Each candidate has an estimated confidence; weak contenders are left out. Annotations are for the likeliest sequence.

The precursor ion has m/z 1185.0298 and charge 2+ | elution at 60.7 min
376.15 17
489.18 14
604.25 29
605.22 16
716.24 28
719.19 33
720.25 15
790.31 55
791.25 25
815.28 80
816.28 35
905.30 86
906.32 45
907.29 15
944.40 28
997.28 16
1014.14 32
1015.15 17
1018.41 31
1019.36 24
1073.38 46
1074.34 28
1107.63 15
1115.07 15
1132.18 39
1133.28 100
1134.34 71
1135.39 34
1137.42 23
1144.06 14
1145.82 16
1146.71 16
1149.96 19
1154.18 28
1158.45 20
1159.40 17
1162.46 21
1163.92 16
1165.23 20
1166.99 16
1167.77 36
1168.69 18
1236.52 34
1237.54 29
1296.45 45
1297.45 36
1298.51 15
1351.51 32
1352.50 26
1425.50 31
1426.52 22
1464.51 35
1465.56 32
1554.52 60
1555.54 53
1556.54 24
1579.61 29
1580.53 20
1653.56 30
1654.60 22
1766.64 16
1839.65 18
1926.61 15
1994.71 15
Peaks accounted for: 376.15 y(3), 489.18 y(4), 604.25 y(5), 716.24 b(6), 719.19 y(6), 720.25 y(6) M+1, 790.31 y(7), 791.25 y(7) M+1, 815.28 b(7), 816.28 b(7) M+1, 905.30 y(8), 906.32 y(8) M+1, 944.40 b(8), 1014.14 y(18)^2, 1018.41 y(9), 1019.36 y(9) M+1, 1073.38 b(9), 1074.34 b(9) M+1, 1133.28 y(10), 1134.34 y(10) M+1, 1236.52 b(10), 1237.54 b(10) M+1, 1296.45 y(11), 1297.45 y(11) M+1, 1351.51 b(11), 1352.50 b(11) M+1, 1425.50 y(12), 1426.52 y(12) M+1, 1464.51 b(12), 1465.56 b(12) M+1, 1554.52 y(13), 1555.54 y(13) M+1, 1579.61 b(13), 1580.53 b(13) M+1, 1653.56 y(14), 1654.60 y(14) M+1
What it could be:
1) [Carbamidomethyl]-VWTSGQVEEYDLDADDINSR - 0.70
2) anything else - 0.30

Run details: Cleavage enzyme: trypsin. How were the ions fragmented? By CID. Fragment masses are of low resolution, good to about 0.5 m/z.